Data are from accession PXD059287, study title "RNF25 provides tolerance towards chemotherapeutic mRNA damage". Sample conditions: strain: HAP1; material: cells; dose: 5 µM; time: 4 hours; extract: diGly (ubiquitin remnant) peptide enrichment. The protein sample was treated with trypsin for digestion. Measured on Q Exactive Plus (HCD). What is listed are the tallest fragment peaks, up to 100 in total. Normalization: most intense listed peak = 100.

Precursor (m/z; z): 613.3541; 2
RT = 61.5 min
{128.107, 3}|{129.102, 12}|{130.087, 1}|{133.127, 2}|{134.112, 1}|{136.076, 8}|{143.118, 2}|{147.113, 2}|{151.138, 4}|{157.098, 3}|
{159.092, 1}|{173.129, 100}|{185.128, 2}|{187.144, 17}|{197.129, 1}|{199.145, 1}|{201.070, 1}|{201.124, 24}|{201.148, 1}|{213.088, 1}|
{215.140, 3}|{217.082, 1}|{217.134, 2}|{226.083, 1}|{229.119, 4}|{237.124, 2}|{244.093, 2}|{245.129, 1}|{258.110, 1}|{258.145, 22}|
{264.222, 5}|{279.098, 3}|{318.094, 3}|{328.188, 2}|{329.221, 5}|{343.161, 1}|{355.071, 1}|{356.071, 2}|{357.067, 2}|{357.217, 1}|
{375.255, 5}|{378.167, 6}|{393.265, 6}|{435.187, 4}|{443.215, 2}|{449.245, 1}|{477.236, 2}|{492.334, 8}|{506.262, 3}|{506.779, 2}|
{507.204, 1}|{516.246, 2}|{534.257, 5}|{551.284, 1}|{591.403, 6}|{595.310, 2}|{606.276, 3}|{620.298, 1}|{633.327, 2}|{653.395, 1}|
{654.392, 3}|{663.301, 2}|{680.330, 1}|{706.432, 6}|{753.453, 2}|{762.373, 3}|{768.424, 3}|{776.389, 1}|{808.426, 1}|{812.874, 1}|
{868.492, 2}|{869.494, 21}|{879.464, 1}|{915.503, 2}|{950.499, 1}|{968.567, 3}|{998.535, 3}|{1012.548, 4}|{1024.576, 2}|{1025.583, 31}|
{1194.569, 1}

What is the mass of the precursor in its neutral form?
In daltons, 1224.694, from (m/z − 1.00728) × 2.

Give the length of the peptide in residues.
It has 11 residues.

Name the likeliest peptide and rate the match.
SIGVYDVVELK[Label:2H(4)]
Match confidence: 99%
Next best: none in contention

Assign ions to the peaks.
a2 = 173.13, y9 = 1025.58, b2 = 201.12, b3 = 258.15, y7 = 869.49, internal GV-CO = 129.10, immonium Y = 136.08, y4 = 492.33, y3 = 393.27, y5 = 591.40, y6 = 706.43, internal VYD = 378.17, y2 = 264.22, y3-H2O = 375.26, a4 = 329.22, internal GVYD = 435.19, internal VE = 229.12, y1 = 151.14, internal GV = 157.10, y8 = 968.57, internal YD = 279.10, internal DVVE = 443.22, y1-H2O = 133.13, internal VYDV = 477.24, internal VVE = 328.19, y1-NH3 = 134.11, b4 = 357.22, internal VV = 199.15